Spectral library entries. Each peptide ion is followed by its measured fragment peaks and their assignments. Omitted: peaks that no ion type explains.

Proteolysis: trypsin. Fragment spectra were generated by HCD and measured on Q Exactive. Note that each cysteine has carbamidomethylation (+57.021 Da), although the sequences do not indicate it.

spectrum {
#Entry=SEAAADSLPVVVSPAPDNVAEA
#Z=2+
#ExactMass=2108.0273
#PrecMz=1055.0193
  Peak m/z  Abund [%]        Ion
   201.087         25     y2-H2O
   288.118         14         b3
   327.130         11 PDN internal
   329.146          8 DNV internal
   359.155          9         b4
   395.265          7 PVVV internal
   412.179          8     b5-H2O
   426.197         15 PDNV internal
   430.188          8         b5
   482.297          8 PVVVS internal
   497.235         14 PDNVA internal
   527.208          8     b6-H2O
   545.219         12         b6
   594.288         17 PAPDNV internal
   614.237         14     b7-H2O
   626.276         14 PDNVAE internal
   632.252         16         b7
   715.324         54         y7
   727.323         43     b8-H2O
   745.335         43         b8
   786.358          6         y8
   883.414         69         y9
   923.450          7    b10-H2O
   941.457          7        b10
   970.445        100        y10
  1022.511          9    b11-H2O
  1040.520         10        b11
  1069.516         17        y11
  1121.585          8    b12-H2O
  1139.592         10        b12
  1168.585          8        y12
  1364.706         48        y14
}
Estimated probability: 0.99

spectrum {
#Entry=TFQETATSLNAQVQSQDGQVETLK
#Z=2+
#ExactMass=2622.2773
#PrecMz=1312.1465
  Peak m/z  Abund [%]        Ion
   258.108         17 QE internal
   260.196          9         y2
   361.244         37         y3
   377.181         12         b3
   490.286         47         y4
   506.224         22         b4
   589.262         15     b5-H2O
   589.356         30         y5
   607.272         12         b5
   660.298         29     b6-H2O
   678.306         21         b6
   761.344         26     b7-H2O
   774.438         47         y7
   779.352         19         b7
   848.377         23     b8-H2O
   866.389         11         b8
   889.461         35         y8
   961.462         28     b9-H2O
   979.479         10         b9
  1000.491         10     y9-NH3
  1017.526         21         y9
  1093.514         12        b10
  1104.552         77        y10
  1146.539         12    b11-H2O
  1164.551         31        b11
  1214.600         12    y11-H2O
  1215.588         35    y11-NH3
  1232.610         80        y11
  1292.614         14        b12
  1303.137         10 prec-H2O++
  1303.631         21 prec-NH3++
  1331.677         66        y12
  1373.661         11    b13-H2O
  1374.660         14    b13-NH3
  1391.682         19        b13
  1442.713         20    y13-NH3
  1459.735         53        y13
  1530.772         58        y14
  1627.796         14    y15-NH3
  1644.818        100        y15
  1757.899         43        y16
  1827.904         10    y17-NH3
  1844.931         69        y17
  1945.989         53        y18
  2017.025         27        y19
}
Estimated probability: 0.99

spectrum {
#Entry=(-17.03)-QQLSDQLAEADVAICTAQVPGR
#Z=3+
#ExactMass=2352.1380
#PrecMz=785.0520
  Peak m/z  Abund [%]        Ion
   173.128          7 LS-CO internal
   175.119         19         y1
   201.123         10 LS internal
   240.098         25         b2
   244.093          6 DQ internal
   286.140          6 ADV internal
   325.186         16         a3
   329.193        100         y3
   331.124         10 SDQ internal
   353.181         40         b3
   357.177          7 DQL internal
   422.202          7     b4-H2O
   428.261         28         y4
   440.214         19         b4
   444.207          8 QLSD internal
   444.721          7       y8++
   537.227         10     b5-H2O
   555.240         14         b5
   556.320         26         y5
   627.358         32         y6
   665.288          7     b6-H2O
   670.340          9  y13-H2O++
   683.298         23         b6
   728.404         40         y7
   778.372          7     b7-H2O
   796.382         53         b7
   867.422         18         b8
   870.432          6     y8-H2O
   888.434         79         y8
   996.462          8         b9
  1001.518         34         y9
  1067.496          6        b10
  1072.555         31        y10
  1171.631          6        y11
  1286.652          7        y12
}
Estimated probability: 0.99

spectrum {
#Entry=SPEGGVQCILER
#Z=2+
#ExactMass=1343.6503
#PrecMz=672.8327
  Peak m/z  Abund [%]        Ion
   101.071         12 Q immonium
   102.055         33 E immonium
   157.097         60         a2
   175.119         46         y1
   185.092         73         b2
   284.124         13 PEG internal
   296.123         21     b3-H2O
   304.161         20         y2
   314.134         31         b3
   341.145         15 PEGG internal
   417.245         26         y3
   530.333         12         y4
   629.315         75      y11++
   690.358         35         y5
   818.417         72         y6
   917.489         16         y7
   974.507         31         y8
  1031.528        100         y9
  1160.573         56        y10
}
Estimated probability: 0.99

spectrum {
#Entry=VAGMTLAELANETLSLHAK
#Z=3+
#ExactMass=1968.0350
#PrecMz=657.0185
  Peak m/z  Abund [%]        Ion
   143.118         97         a2
   147.112         10         y1
   171.112         89         b2
   185.128         14 LA internal
   187.144         22 TL-CO internal
   189.069          8 GM internal
   201.086         13 AE internal
   215.138         22 TL internal
   218.149         14         y2
   228.134         74         b3
   244.092         10 NE internal
   272.106         15 GMT-H2O internal
   286.176          9 TLA internal
   290.117         22 GMT internal
   314.170         21 LAE internal
   355.208         41         y3
   361.153          9 AGMT internal
   415.219         15 TLAE internal
   468.293         19         y4
   555.324         59         y5
   663.356          8      y12++
   668.408         39         y6
   690.361         12  y13-NH3++
   698.872         16      y13++
   699.375         19 y13++ isotope
   755.408         18      y14++
   769.459         55         y7
   805.941         20      y15++
   880.482         10     y8-H2O
   891.464          8  y17-NH3++
   898.496         31         y8
   899.968         31      y17++
   935.487         21      y18++
   995.514         11     y9-NH3
  1012.541         84         y9
  1083.576        100        y10
  1179.628         14    y11-NH3
  1196.661         47        y11
  1308.682          9    y12-NH3
  1325.704         38        y12
  1396.744         40        y13
}
Estimated probability: 0.99

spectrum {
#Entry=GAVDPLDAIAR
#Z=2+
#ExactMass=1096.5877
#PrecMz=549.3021
  Peak m/z  Abund [%]        Ion
    86.097        100 L/I immonium
   101.071         89         a2
   129.066         16         b2
   175.119         48         y1
   228.135         19         b3
   246.155         10         y2
   312.156         12 VDP internal
   378.223         41       y7++
   540.295          8 prec-H2O++
   545.305         19         y5
   658.386          8         y6
   755.441         73         y7
   870.472         29         y8
}
Estimated probability: 0.99